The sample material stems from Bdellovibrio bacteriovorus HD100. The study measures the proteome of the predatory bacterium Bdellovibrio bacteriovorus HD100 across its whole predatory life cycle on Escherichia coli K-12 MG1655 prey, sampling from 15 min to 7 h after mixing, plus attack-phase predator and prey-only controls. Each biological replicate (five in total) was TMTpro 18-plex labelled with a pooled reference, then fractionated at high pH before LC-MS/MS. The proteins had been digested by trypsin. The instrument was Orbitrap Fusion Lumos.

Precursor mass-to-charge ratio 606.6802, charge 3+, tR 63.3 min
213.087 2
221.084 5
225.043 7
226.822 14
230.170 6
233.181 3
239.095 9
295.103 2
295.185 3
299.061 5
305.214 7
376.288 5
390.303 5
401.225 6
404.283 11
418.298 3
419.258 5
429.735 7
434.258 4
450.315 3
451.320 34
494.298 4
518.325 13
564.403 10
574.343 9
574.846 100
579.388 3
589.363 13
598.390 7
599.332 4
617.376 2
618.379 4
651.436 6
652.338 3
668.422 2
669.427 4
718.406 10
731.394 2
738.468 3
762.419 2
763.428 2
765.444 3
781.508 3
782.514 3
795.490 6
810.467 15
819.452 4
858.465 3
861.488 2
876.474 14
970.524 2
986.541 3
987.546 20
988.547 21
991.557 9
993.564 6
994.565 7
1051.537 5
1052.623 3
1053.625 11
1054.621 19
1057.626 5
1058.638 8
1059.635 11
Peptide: [TMTpro]-NVAETGFGSSLK[TMTpro]
Certainty: confident, 99%
Calculated monoisotopic mass: 1817.0180 Da
Precursor mass error: +0.4 ppm
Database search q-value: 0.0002
Organism: Bdellovibrio bacteriovorus
Peak labels: 451.32 = y1, 564.40 = y2, 651.44 = y3, 738.47 = y4, 795.49 = y5, 419.26 = b1, 518.33 = b2, 589.36 = b3, 718.41 = b4, 819.45 = b5, 876.47 = b6, 858.47 = b6-H2O, 305.21 = intact tag